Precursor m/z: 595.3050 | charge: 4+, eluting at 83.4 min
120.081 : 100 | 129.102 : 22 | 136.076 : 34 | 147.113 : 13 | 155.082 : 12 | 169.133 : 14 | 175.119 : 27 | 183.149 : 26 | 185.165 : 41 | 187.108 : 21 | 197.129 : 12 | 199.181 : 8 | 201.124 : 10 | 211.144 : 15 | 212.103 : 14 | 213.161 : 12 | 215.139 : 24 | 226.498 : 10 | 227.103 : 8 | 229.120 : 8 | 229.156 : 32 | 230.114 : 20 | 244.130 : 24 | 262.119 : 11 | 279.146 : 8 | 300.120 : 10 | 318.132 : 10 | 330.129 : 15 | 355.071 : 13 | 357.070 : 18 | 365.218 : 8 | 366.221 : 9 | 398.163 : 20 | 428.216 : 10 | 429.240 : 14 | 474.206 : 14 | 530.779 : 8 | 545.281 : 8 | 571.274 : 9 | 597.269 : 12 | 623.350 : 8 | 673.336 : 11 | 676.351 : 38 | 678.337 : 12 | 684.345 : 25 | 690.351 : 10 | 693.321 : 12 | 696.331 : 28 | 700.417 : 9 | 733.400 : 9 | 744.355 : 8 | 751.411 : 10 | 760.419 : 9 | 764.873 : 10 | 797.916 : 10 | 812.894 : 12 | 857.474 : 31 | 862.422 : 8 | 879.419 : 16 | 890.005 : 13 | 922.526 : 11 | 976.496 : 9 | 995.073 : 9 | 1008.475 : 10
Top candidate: VLDVDLVHTLQHESVVC(cam)C(cam)VR
P(correct): 0.99
Chemical formula: C101H168N30O32S2
Monoisotopic mass: 2377.1882 Da
Precursor error: +1.1 ppm
Matched intensity: 17%
Residues the ladder does not order: V1-L2, V4-L6, T9-H12, S14-V15, V16-V19
Peak assignments:
- 175.119: y1
- 693.321: y5
- 879.419: y7
- 1008.475: y8
- 744.355: y12(2+)
- 812.894: y13(2+)
- 862.422: y14(2+)
- 684.345: y17(3+)
- 213.161: b2
- 185.165: a2

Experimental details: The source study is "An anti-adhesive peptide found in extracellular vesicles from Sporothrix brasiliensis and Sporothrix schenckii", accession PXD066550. Sample: Sporothrix sp. EVs lyophilized, bead-lysed in 8 M urea, reduced (DTT), alkylated (iodoacetamide), trypsin-digested, stage-tip desalted; nanoLC C18 90-min gradient on Orbitrap Exploris 480, DDA with HCD. The protease used was trypsin. Data were collected with HCD fragmentation on Orbitrap Exploris 480.